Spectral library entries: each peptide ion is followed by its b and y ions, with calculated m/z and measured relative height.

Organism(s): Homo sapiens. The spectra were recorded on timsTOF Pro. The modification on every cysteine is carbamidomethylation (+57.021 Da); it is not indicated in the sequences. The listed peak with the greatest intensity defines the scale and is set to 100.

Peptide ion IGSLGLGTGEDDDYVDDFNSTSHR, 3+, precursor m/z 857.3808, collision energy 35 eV
258.145 = 67 "b(3)", 371.229 = 48 "b(4)", 399.210 = 47 "y(3)", 428.250 = 30 "b(5)", 482.218 = 100 "y(8)++",
500.258 = 57 "y(4)", 539.731 = 56 "y(9)++", 541.334 = 85 "b(6)", 587.290 = 56 "y(5)", 598.356 = 44 "b(7)",
699.404 = 55 "b(8)", 701.333 = 57 "y(6)", 843.337 = 31 "y(14)++", 848.401 = 62 "y(7)", 936.369 = 74 "y(16)++",
963.428 = 92 "y(8)", 986.893 = 85 "y(17)++", 1015.404 = 72 "y(18)++", 1071.946 = 64 "y(19)++", 1078.455 = 32 "y(9)",
1100.457 = 61 "y(20)++", 1156.999 = 64 "y(21)++"

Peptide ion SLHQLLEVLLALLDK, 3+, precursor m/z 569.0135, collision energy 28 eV
488.308 = 100 "y(4)", 559.345 = 50 "y(5)", 579.325 = 54 "b(5)", 672.429 = 36 "y(6)", 692.409 = 34 "b(6)",
785.513 = 83 "y(7)", 821.452 = 52 "b(7)", 884.582 = 73 "y(8)"

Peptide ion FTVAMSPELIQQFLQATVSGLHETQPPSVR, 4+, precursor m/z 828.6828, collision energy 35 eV
419.229 = 45 "b(4)", 457.241 = 43 "y(8)++", 550.269 = 26 "b(5)", 555.325 = 37 "y(5)", 610.823 = 22 "y(11)++",
637.301 = 63 "b(6)", 654.339 = 26 "y(12)++", 703.873 = 100 "y(13)++", 754.397 = 13 "y(14)++", 789.915 = 34 "y(15)++",
853.945 = 49 "y(16)++", 863.397 = 23 "b(8)", 910.487 = 5 "y(17)++", 913.474 = 26 "y(8)", 976.481 = 92 "b(9)",
984.021 = 43 "y(18)++", 1048.050 = 56 "y(19)++", 1089.565 = 24 "b(10)", 1112.079 = 38 "y(20)++", 1217.623 = 34 "b(11)"

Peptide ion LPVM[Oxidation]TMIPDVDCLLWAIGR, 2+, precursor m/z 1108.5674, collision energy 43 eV
558.296 = 100 "b(5)", 602.341 = 87 "y(5)", 689.336 = 40 "b(6)", 802.420 = 35 "b(7)", 988.540 = 96 "y(8)"

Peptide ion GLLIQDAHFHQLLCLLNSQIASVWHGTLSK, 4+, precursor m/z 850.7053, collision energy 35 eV
397.281 = 45 "b(4)", 566.799 = 89 "b(10)++", 630.828 = 57 "b(11)++", 642.357 = 29 "y(6)", 687.370 = 55 "b(12)++",
707.378 = 29 "y(13)++", 743.912 = 48 "b(13)++", 764.399 = 62 "y(14)++", 823.927 = 57 "b(14)++", 828.436 = 85 "y(7)",
877.483 = 100 "y(16)++", 880.469 = 64 "b(15)++", 1014.041 = 63 "y(18)++"

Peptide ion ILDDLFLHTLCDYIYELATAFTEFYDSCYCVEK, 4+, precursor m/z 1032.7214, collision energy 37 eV
227.175 = 19 "b(2)", 276.155 = 53 "y(2)", 342.202 = 32 "b(3)", 375.224 = 47 "y(3)", 457.229 = 52 "b(4)",
473.194 = 38 "y(7)++", 535.254 = 100 "y(4)", 570.313 = 26 "b(5)", 612.239 = 85 "y(9)++", 685.773 = 40 "y(10)++",
698.318 = 60 "y(5)", 728.861 = 80 "b(12)++", 750.294 = 52 "y(11)++", 800.818 = 90 "y(12)++", 810.392 = 33 "b(13)++",
830.466 = 13 "b(7)", 858.348 = 25 "y(6)", 866.934 = 50 "b(14)++", 874.353 = 44 "y(13)++", 945.380 = 5 "y(7)",
948.466 = 13 "b(15)++", 960.395 = 32 "y(15)++", 967.525 = 33 "b(8)", 995.914 = 42 "y(16)++", 1012.987 = 41 "b(16)++",
1052.456 = 28 "y(17)++", 1060.407 = 46 "y(8)", 1069.529 = 4 "b(17)++", 1105.048 = 42 "b(18)++", 1155.572 = 27 "b(19)++",
1181.656 = 23 "b(10)", 1198.509 = 45 "y(19)++", 1223.471 = 9 "y(9)", 1264.625 = 47 "b(21)++", 1370.539 = 18 "y(10)",
1456.714 = 29 "b(12)", 1499.582 = 36 "y(11)", 1600.629 = 8 "y(12)"

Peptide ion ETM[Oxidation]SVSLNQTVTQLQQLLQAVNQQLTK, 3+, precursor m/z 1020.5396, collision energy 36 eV
248.160 = 46 "y(2)", 361.245 = 100 "y(3)", 378.133 = 36 "b(3)", 465.165 = 40 "b(4)", 489.303 = 75 "y(4)",
564.233 = 54 "b(5)", 571.830 = 38 "y(10)++", 617.362 = 66 "y(5)", 628.372 = 40 "y(11)++", 651.265 = 69 "b(6)",
692.401 = 69 "y(12)++", 731.405 = 53 "y(6)", 756.431 = 40 "y(13)++", 764.349 = 35 "b(7)", 830.473 = 21 "y(7)",
878.392 = 39 "b(8)", 901.510 = 75 "y(8)", 927.526 = 20 "y(16)++", 1006.451 = 41 "b(9)", 1027.584 = 43 "y(18)++",
1029.569 = 26 "y(9)", 1107.499 = 27 "b(10)", 1142.653 = 28 "y(10)", 1148.635 = 34 "y(20)++", 1206.567 = 18 "b(11)",
1248.693 = 35 "y(22)++", 1307.615 = 21 "b(12)"

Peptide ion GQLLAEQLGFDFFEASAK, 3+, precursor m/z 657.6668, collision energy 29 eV
376.219 = 85 "y(4)", 612.335 = 100 "b(6)", 652.330 = 64 "y(6)", 740.394 = 21 "b(7)", 799.398 = 74 "y(7)",
910.499 = 89 "b(9)", 914.425 = 86 "y(8)"

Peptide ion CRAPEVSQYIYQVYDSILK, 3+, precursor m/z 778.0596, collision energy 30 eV
260.197 = 62 "y(2)", 357.174 = 100 "b(6)++", 400.690 = 71 "b(7)++", 464.719 = 80 "b(8)++", 483.269 = 42 "y(8)++",
546.251 = 64 "b(9)++", 575.340 = 31 "y(5)", 602.793 = 51 "b(10)++", 614.271 = 35 "b(5)", 684.324 = 69 "b(11)++",
713.340 = 37 "b(6)", 738.403 = 49 "y(6)", 748.354 = 82 "b(12)++", 797.888 = 60 "b(13)++", 800.372 = 13 "b(7)",
837.472 = 69 "y(7)", 928.431 = 41 "b(8)", 965.530 = 22 "y(8)", 980.449 = 6 "b(16)++", 1091.494 = 20 "b(9)",
1128.594 = 45 "y(9)", 1204.578 = 18 "b(10)", 1241.678 = 75 "y(10)", 1404.741 = 21 "y(11)"

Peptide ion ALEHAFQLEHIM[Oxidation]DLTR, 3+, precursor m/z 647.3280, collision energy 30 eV
314.171 = 71 "b(3)", 389.251 = 59 "y(3)", 451.230 = 29 "b(4)", 451.232 = 75 "y(7)++", 504.278 = 40 "y(4)",
522.267 = 11 "b(5)", 572.295 = 73 "y(9)++", 588.793 = 84 "b(10)++", 636.324 = 63 "y(10)++", 645.336 = 71 "b(11)++",
651.313 = 44 "y(5)", 669.336 = 33 "b(6)", 709.858 = 51 "y(11)++", 745.377 = 41 "y(12)++", 764.397 = 34 "y(6)",
797.394 = 13 "b(7)", 813.906 = 100 "y(13)++", 878.428 = 71 "y(14)++", 901.456 = 56 "y(7)", 910.478 = 55 "b(8)",
1030.499 = 56 "y(8)", 1039.521 = 5 "b(9)"

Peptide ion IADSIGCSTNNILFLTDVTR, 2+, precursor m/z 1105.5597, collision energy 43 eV
276.167 = 55 "y(2)", 375.235 = 67 "y(3)", 387.187 = 53 "b(4)", 490.262 = 100 "y(4)", 500.271 = 45 "b(5)",
557.293 = 74 "b(6)", 591.310 = 77 "y(5)", 704.394 = 40 "y(6)", 717.324 = 54 "b(7)", 851.462 = 94 "y(7)",
964.546 = 46 "y(8)", 1019.446 = 35 "b(10)", 1077.630 = 35 "y(9)", 1133.489 = 31 "b(11)", 1191.673 = 29 "y(10)",
1359.657 = 12 "b(13)", 1619.810 = 68 "b(15)"

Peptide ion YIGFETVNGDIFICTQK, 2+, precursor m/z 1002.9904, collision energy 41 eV
275.171 = 46 "y(2)", 277.155 = 76 "b(2)", 334.176 = 83 "b(3)", 376.219 = 75 "y(3)", 481.245 = 85 "b(4)",
536.250 = 55 "y(4)", 610.287 = 26 "b(5)", 649.334 = 90 "y(5)", 711.335 = 71 "b(6)", 796.402 = 100 "y(6)",
810.403 = 36 "b(7)", 924.446 = 51 "b(8)", 1024.513 = 61 "y(8)", 1081.535 = 39 "y(9)", 1096.495 = 73 "b(10)",
1195.578 = 53 "y(10)", 1294.646 = 37 "y(11)"